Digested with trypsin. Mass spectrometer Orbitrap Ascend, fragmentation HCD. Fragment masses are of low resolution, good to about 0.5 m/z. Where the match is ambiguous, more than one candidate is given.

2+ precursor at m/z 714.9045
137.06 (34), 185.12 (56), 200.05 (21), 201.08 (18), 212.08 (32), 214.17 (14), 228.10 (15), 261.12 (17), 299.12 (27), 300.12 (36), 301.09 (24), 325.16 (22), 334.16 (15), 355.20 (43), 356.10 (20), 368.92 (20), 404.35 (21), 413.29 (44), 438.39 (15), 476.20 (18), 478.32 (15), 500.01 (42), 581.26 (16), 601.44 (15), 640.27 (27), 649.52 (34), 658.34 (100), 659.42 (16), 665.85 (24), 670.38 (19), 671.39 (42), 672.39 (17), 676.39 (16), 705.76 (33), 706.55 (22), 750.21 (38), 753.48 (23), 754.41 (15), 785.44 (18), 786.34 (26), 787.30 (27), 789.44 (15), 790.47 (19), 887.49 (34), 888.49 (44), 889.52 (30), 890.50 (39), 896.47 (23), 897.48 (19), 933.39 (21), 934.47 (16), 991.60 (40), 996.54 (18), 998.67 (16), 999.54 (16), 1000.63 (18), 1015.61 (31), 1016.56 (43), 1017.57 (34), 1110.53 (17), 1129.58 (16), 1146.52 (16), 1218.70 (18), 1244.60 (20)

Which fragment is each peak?
137.06 = y1-H2O | 325.16 = b3 | 413.29 = y4 | 438.39 = b4 | 640.27 = y6 | 658.34 = y12^2+ or b6-H2O | 676.39 = b6 | 705.76 = prec-H2O^2+ | 753.48 = y7 | 754.41 = y7 M+1 | 789.44 = b7 | 890.50 = y8 | 991.60 = y9 | 998.67 = b9-H2O | 999.54 = b9-NH3 | 1016.56 = b9 | 1017.57 = b9 M+1 | 1218.70 = y11

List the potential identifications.
LPNLTHLNLSGNK[+8.0142] (confidence 0.99)

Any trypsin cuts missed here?
No.